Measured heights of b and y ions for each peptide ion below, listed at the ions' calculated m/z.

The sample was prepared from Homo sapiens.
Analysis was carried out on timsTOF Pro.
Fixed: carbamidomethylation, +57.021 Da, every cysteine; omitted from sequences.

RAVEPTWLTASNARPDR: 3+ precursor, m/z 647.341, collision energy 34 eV
327.214	12	b3
327.682	24	b6^2
387.199	24	y3
420.722	39	b7^2
443.728	29	y8^2
456.257	100	b4
527.788	55	b9^2
550.794	39	y10^2
563.306	24	b10^2
606.822	24	b11^2
643.834	11	y11^2
654.357	33	b6
694.357	24	y12^2
728.380	32	y6
742.884	6	y13^2
807.405	7	y14^2
840.436	6	b7
856.939	12	y15^2
883.453	19	b16^2
892.458	29	y16^2
987.497	12	y9

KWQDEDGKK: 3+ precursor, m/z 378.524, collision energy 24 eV
315.182	37	b2
332.229	82	y3
401.672	11	b6^2
430.183	40	b7^2
443.240	58	b3
447.256	53	y4
558.267	100	b4
576.299	11	y5
691.326	55	y6
819.384	67	y7

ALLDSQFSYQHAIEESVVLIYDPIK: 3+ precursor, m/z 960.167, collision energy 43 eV
260.197	15	y2
298.213	29	b3
357.250	50	y3
413.239	50	b4
472.277	76	y4
500.271	33	b5
628.330	30	b6
635.340	54	y5
638.363	62	y11^2
645.809	37	b11^2
681.328	100	b12^2
748.424	59	y6
775.398	8	b7
802.391	34	b14^2
861.508	33	y7
862.430	17	b8
863.475	38	y15^2
866.912	47	b15^2
910.429	20	b16^2
927.504	10	y16^2
959.963	17	b17^2
960.576	74	y8
1009.036	35	y17^2
1009.497	41	b18^2
1025.494	29	b9
1052.552	87	y18^2
1066.039	37	b19^2
1126.086	29	y19^2
1190.115	11	y20^2
1233.631	48	y21^2
1275.719	18	y11
1291.145	29	y22^2
1347.687	24	y23^2
1404.762	27	y12
1474.733	8	b13

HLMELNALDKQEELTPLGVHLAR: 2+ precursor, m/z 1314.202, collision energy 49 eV
496.299	86	y4
624.317	100	b5
652.389	82	y6
862.526	100	y8
1037.508	71	b9
1205.700	43	y11

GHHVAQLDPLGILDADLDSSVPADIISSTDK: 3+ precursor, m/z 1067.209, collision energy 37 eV
363.187	43	y3
431.215	100	b4
450.219	17	y4
478.241	18	b9^2
502.252	10	b5
523.772	8	y10^2
534.783	86	b10^2
537.251	38	y5
563.294	8	b11^2
573.306	78	y11^2
619.836	21	b12^2
630.311	10	b6
650.336	27	y6
676.378	59	b13^2
733.891	54	b14^2
743.395	23	b7
763.420	46	y7
769.410	41	b15^2
826.923	83	b16^2
858.422	65	b8
878.447	51	y8
883.465	82	b17^2
940.979	51	b18^2
949.484	31	y9
981.481	27	y19^2
984.495	68	b19^2
1028.011	47	b20^2
1046.536	65	y10
1066.534	36	y21^2
1068.558	78	b10
1077.545	79	b21^2
1125.580	18	b11
1126.071	10	b22^2
1145.605	8	y11
1161.590	46	b23^2
1171.602	37	y23^2
1219.103	18	b24^2
1232.637	19	y12
1238.664	34	b12
1275.645	29	b25^2
1319.669	29	y13
1332.187	17	b26^2
1349.687	8	y26^2
1351.748	18	b13
1375.703	43	b27^2
1434.696	35	y14
1434.740	9	y28^2
1466.775	31	b14

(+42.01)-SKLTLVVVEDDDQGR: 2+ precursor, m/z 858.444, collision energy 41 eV
258.145	100	b2
360.199	38	y3
371.229	47	b3
472.277	62	b4
590.253	44	y5
1244.612	46	y11
1345.659	53	y12

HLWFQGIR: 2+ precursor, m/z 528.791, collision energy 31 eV
251.150	38	b2
288.203	22	y2
345.224	33	y3
437.230	26	b3
473.283	42	y4
584.298	11	b4
620.352	31	y5
769.378	13	b6
806.431	100	y6
919.515	21	y7